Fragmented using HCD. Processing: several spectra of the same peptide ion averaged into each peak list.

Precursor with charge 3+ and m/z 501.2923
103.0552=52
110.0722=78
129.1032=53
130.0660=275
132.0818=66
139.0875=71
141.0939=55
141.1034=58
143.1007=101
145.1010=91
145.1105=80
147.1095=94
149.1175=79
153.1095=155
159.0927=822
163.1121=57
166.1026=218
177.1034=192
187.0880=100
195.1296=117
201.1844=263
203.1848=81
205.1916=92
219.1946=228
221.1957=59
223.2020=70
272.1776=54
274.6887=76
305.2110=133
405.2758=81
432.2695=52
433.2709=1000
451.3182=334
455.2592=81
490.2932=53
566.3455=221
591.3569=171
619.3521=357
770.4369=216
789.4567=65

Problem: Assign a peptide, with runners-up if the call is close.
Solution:
* [iTRAQ8plex]-QWIGFDK[iTRAQ8plex] (confident)

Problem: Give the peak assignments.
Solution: {"159.09": "Imm-W", "305.21": "whole tag", "405.28": "a1", "433.27": "b1", "451.32": "y1", "566.35": "y2", "591.36": "a2", "619.35": "b2", "770.44": "y4", "789.46": "b4"}

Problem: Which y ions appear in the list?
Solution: y1, y2 and y4.

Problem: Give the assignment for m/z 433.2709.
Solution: m/z 433.2709, ion b1, the first residue (Q), charge 1+.